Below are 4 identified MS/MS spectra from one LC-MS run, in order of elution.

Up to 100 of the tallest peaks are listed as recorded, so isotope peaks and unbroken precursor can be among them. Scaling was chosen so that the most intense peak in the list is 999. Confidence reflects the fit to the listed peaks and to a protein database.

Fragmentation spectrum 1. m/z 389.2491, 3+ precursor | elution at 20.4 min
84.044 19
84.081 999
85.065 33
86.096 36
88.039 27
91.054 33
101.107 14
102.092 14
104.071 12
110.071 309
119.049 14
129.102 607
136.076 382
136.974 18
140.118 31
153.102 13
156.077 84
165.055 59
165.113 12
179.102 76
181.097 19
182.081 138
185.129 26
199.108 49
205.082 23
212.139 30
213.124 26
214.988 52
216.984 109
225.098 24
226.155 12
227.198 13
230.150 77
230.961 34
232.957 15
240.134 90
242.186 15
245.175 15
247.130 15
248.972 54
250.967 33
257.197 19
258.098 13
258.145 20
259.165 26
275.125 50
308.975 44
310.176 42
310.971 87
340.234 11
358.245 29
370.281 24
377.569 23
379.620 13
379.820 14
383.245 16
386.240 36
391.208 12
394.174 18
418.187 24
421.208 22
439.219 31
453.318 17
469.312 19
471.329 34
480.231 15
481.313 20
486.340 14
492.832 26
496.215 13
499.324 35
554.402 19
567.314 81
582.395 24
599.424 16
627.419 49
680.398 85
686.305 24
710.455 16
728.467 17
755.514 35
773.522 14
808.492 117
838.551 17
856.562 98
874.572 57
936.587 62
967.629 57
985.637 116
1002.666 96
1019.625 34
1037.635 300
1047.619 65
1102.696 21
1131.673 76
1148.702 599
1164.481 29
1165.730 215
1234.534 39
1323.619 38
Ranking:
1. KTKKIKEKY [confident]
Share of listed intensity explained: 46%
Matched peaks: 84.044 (imm E-H2O); 84.081 (imm K-NH3); 86.096 (imm L/I); 101.107 (a1); 136.076 (imm Y); 182.081 (y1); 212.139 (b2-H2O); 213.124 (b2-NH3); 230.150 (b2); 310.176 (y2); 340.234 (b3-H2O); 358.245 (b3); 370.281 (internal KKI); 383.245 (precursor-H2O+++); 386.240 (internal KEK); 421.208 (y3-H2O); 439.219 (y3); 469.312 (b4-NH3); 471.329 (internal TKKI); 486.340 (b4); 492.832 (b8++); 499.324 (internal KIKE); 567.314 (y4); 582.395 (b5-NH3); 599.424 (b5); 680.398 (y5); 808.492 (y6); 838.551 (b7-H2O); 856.562 (b7); 936.587 (y7); 967.629 (b8-NH3); 1019.625 (y8-H2O); 1037.635 (y8); 1165.730 (precursor)

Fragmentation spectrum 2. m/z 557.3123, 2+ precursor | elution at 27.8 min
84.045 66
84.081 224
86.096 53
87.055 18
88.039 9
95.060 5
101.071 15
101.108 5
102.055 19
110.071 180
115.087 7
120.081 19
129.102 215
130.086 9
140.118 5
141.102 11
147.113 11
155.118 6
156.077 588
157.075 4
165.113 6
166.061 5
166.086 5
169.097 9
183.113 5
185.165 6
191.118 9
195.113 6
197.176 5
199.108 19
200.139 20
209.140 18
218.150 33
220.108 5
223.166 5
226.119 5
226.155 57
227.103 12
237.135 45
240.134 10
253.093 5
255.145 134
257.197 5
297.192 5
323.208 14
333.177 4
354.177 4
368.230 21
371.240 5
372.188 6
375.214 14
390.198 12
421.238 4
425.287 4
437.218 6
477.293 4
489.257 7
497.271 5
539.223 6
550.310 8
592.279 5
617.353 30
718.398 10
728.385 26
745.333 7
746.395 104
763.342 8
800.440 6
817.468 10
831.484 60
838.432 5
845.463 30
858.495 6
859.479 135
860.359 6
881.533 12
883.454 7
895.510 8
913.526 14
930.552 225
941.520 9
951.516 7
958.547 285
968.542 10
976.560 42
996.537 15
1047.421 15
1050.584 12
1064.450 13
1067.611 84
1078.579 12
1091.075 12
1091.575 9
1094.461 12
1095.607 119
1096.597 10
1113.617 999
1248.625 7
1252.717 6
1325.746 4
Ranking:
1. FARNKEIVH [confident]
Share of listed intensity explained: 75%
Matched peaks: 84.045 (imm E-H2O); 84.081 (imm K-NH3); 86.096 (imm L/I); 87.055 (imm N); 101.108 (imm K); 102.055 (imm E); 110.071 (imm H); 120.081 (imm F); 156.077 (y1); 191.118 (a2); 237.135 (y2-H2O); 240.134 (y4-H2O++); 255.145 (y2); 354.177 (internal NKE-H2O); 368.230 (y3); 372.188 (internal NKE); 375.214 (b3); 421.238 (b7-H2O++); 489.257 (b4); 497.271 (y4); 617.353 (b5); 718.398 (a6); 728.385 (b6-H2O); 746.395 (b6); 831.484 (a7); 859.479 (b7); 895.510 (y7); 930.552 (a8); 941.520 (b8-NH3); 958.547 (b8); 1113.617 (precursor)

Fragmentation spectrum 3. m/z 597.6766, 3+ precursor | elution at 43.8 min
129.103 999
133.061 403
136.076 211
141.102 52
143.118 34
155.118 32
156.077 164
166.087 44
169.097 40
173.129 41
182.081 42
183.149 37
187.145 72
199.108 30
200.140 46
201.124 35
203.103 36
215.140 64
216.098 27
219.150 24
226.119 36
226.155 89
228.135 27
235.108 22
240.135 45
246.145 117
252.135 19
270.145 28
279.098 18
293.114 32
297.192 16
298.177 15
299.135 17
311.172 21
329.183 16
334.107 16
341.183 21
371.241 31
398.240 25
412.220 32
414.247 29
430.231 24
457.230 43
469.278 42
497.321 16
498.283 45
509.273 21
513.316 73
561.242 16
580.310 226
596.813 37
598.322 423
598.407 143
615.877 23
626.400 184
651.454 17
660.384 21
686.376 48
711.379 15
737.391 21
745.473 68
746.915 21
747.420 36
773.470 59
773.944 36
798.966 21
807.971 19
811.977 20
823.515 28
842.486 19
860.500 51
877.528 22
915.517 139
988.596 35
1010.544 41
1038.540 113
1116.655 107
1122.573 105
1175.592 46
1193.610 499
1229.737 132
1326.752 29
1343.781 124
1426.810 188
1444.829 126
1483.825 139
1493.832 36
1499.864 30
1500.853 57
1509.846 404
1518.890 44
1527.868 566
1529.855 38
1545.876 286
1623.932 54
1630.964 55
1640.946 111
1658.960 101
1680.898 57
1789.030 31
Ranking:
1. RKEVIFSKQLNTTIN [confident]
Share of listed intensity explained: 36%
Matched peaks: 133.061 (y1); 228.135 (y2-H2O); 246.145 (y2); 329.183 (y3-H2O); 414.247 (b3); 430.231 (y4-H2O); 513.316 (b4); 598.407 (a5); 626.400 (b5); 745.473 (a6); 773.470 (b6); 842.486 (b7-H2O); 860.500 (b7); 988.596 (b8); 1116.655 (b9); 1229.737 (b10); 1326.752 (b11-NH3); 1343.781 (b11); 1426.810 (b12-H2O); 1444.829 (b12); 1527.868 (b13-H2O); 1545.876 (b13); 1630.964 (a14); 1640.946 (b14-H2O); 1658.960 (b14)

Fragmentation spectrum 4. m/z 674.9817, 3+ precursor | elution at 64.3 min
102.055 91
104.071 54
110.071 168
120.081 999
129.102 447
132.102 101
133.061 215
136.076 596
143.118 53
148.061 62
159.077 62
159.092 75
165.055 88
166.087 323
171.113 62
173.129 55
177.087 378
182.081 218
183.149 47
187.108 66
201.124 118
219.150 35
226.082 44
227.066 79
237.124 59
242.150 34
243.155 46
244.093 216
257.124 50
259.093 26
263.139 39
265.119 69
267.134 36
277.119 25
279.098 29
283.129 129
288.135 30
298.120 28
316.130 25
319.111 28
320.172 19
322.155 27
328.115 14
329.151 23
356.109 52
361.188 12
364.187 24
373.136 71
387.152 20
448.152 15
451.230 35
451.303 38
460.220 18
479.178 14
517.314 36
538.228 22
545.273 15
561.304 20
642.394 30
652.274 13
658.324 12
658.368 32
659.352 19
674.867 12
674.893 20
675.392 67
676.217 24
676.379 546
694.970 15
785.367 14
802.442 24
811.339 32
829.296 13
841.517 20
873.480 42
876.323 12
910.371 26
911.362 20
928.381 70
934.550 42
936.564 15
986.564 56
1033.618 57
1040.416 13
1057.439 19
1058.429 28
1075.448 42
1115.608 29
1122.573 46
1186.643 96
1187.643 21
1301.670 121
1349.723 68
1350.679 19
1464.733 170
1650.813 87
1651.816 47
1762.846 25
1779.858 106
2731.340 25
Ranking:
1. DQEWYDAEIARKLQEE [confident]
Share of listed intensity explained: 27%
Matched peaks: 102.055 (imm E); 136.076 (imm Y); 148.061 (y1); 159.092 (imm W); 226.082 (b2-H2O); 227.066 (b2-NH3); 244.093 (b2); 259.093 (y2-H2O); 356.109 (b3-NH3); 373.136 (b3); 387.152 (y3-H2O); 479.178 (internal YDAE); 802.442 (y6); 873.480 (y7); 986.564 (y8); 1115.608 (y9); 1186.643 (y10); 1187.643 (y10 M+1); 1301.670 (y11); 1464.733 (y12); 1650.813 (y13); 1651.816 (y13 M+1); 1762.846 (y14-NH3); 1779.858 (y14)

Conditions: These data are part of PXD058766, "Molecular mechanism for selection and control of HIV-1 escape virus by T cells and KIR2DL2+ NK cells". The study covers Homo sapiens and Human immunodeficiency virus 1. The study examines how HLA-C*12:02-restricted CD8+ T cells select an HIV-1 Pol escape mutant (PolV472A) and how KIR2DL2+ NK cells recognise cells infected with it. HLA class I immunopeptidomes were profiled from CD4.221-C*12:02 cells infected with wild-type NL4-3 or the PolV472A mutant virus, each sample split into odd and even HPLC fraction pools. Sample details: strain: CD4.221-C*12:02; material: B lymphoblastoid cells; treatment: HIV-1 NL4-3 PolV472A infection; genotype: virus Pol V472A mutant; time: 3 days post infection; extract: HLA class I peptides (W6/32 immunoprecipitation); fraction: even fraction pool. These peptides were analyzed without prior protease digestion. Source instrument: Q Exactive HF.